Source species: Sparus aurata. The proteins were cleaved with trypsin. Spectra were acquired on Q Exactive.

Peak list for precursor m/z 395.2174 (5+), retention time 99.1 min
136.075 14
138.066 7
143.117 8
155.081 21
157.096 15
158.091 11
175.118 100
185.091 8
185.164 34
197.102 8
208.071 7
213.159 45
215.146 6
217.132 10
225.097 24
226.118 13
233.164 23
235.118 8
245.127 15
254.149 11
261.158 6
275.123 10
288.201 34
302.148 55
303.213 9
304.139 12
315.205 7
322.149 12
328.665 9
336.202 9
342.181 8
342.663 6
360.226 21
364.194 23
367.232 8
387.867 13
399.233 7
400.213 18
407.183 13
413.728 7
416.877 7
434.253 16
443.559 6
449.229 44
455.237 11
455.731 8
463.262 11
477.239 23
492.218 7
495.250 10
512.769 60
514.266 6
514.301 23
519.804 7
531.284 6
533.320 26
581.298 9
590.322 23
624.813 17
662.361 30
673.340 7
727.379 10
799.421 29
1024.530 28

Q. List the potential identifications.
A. VIFPGLPSHPQHEVMKR
Match confidence: 0.99

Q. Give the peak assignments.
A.
175.118  y1
303.213  y2
434.253  y3
533.320  y4
662.361  y5
799.421  y6
400.213  y6(2+)
1024.530  y8
512.769  y8(2+)
342.181  y8(3+)
581.298  y9(2+)
387.867  y9(3+)
624.813  y10(2+)
416.877  y10(3+)
673.340  y11(2+)
449.229  y11(3+)
213.159  b2
360.226  b3
514.301  b5
158.091  y1-NH3
455.237  y7-H2O(2+)
455.731  y7-NH3(2+)
185.164  a2
155.081  internal PG
157.096  internal PS-CO
185.091  internal PS
197.102  internal SH-CO
217.132  internal FP-CO
225.097  internal SH
226.118  internal PQ
233.164  internal IF-CO
235.118  internal HP
245.127  internal FP
261.158  internal IF
302.148  internal FPG
304.139  internal PSH-H2O
322.149  internal PSH
492.218  internal PQHE

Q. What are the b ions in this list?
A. b2, b3 and b5.

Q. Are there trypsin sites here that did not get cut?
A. Count: 1. Location: after K16.

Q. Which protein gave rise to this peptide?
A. Cystathionine gamma-lyase (CTH, A0A671Z3D7), residues 294 to 310.

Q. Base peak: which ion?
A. The peak at m/z 175.118 comes from y1, that is, the last residue (R), charge 1+.